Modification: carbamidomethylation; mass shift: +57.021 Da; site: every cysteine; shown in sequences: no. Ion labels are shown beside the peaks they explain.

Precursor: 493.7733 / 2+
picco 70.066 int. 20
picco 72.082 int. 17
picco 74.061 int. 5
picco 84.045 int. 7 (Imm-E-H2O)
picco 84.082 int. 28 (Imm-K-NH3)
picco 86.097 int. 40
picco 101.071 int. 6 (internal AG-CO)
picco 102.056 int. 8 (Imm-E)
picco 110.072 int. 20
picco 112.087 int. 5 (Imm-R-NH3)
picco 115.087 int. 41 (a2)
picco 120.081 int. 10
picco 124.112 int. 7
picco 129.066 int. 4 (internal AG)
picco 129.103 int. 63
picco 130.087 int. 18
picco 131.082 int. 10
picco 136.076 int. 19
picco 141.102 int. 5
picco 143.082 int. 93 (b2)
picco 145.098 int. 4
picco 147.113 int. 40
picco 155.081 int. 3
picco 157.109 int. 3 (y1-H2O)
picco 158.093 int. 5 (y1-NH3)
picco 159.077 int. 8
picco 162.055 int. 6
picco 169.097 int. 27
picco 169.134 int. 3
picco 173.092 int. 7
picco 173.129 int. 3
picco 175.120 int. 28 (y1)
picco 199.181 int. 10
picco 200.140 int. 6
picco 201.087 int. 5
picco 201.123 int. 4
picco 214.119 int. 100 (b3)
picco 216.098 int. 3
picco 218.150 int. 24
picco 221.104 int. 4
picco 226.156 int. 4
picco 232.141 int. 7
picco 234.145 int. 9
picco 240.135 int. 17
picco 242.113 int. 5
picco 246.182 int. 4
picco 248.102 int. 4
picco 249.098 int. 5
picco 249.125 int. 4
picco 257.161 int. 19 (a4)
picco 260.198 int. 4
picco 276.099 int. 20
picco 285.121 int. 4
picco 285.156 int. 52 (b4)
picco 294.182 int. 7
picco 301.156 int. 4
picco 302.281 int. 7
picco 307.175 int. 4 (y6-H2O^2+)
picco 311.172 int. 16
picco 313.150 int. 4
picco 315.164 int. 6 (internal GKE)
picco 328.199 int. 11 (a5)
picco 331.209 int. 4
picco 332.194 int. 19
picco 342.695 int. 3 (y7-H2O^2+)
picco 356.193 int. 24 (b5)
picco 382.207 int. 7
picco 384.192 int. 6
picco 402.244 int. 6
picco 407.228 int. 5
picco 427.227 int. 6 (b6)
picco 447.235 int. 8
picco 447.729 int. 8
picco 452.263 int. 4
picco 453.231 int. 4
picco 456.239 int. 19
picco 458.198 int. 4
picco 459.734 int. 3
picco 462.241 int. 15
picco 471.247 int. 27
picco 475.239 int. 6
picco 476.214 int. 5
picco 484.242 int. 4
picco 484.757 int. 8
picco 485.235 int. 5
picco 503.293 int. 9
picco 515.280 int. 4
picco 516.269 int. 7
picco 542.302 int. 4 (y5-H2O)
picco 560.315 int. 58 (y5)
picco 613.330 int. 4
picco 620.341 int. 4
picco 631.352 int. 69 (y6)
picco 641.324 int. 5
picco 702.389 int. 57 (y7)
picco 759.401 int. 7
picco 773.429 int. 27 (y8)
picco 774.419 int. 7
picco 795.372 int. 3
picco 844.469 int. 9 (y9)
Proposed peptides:
1. AAAAAAAGKER: 0.98
Formula: C40H71N15O14
Theoretical neutral mass: 985.5305 Da
Cleavages seen: 6 of 10
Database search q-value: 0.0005
Source protein: Uncharacterized protein (Esi_0274_0037, D7FUN1)
Position in protein: 603-613
Organism: Ectocarpus siliculosus
Measured neutral mass: 985.532 Da
Order not fixed by the main ion series: A7-E10

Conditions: The sample is from Ectocarpus siliculosus. Conditions of this sample: strain: Ec32; material: histones from isolated nuclei; extract: acid-extracted histones, SDS-PAGE gel band, protease digest. The proteins underwent trypsin digestion. Acquisition details: instrument Q Exactive HF-X, fragmentation HCD.